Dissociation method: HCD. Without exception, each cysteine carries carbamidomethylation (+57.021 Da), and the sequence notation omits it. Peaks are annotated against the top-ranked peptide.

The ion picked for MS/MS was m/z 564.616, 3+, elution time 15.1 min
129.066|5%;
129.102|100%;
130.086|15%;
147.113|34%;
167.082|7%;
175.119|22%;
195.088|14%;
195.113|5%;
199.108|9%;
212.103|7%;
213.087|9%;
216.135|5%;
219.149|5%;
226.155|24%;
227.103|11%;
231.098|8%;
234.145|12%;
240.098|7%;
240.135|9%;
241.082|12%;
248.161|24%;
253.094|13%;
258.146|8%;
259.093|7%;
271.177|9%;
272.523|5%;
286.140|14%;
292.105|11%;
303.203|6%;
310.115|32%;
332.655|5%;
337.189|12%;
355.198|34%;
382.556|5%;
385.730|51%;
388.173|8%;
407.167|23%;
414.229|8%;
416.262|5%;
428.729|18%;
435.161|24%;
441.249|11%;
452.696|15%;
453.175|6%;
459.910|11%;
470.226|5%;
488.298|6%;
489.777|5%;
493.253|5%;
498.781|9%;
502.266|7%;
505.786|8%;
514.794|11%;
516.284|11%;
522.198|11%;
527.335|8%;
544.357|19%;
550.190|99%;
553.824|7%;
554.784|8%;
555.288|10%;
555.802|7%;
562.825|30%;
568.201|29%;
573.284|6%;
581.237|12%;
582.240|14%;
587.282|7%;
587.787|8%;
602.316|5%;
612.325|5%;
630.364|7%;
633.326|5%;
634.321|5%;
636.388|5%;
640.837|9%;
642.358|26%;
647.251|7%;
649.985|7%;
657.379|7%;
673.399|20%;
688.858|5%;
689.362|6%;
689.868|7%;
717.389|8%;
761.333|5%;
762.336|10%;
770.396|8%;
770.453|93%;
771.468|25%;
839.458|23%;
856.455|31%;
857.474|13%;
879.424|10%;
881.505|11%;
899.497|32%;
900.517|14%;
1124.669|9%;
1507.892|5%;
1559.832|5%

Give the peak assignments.
147.11: y1 +K, 544.36: y4 +QLR, 673.40: y5 +E, 770.45: y6 +P, 385.73: y6++, 899.50: y7 +E, 562.83: y9++ +PK, 259.09: b2 +EE, 453.18: b4 +GH, 568.20: b5 +D, 129.10: y1-H2O, 130.09: y1-NH3, 527.34: y4-NH3, 441.25: y7-H2O++, 505.79: y8-NH3++, 553.82: y9-H2O++, 241.08: b2-H2O, 435.16: b4-H2O, 550.19: b5-H2O, 388.17: b7-H2O++, 452.70: b8-H2O++, 231.10: a2, 310.12: int. GHD, 337.19: int. PKE-H2O, 355.20: int. PKE, 407.17: int. GHDP, 470.23: int. DPKE

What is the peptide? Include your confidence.
EEGHDPKEPEQLRK, 99%

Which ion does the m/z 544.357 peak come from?
m/z 544.357 is labelled y4, which refers to the last 4 residues (QLRK), charge 1+.

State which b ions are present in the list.
b2, b4 and b5.

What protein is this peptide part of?
Heterogeneous nuclear ribonucleoprotein A3 (HNRNPA3, P51991), residues 23 to 36.

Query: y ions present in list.
y1, y4, y5, y6, y7 and y9.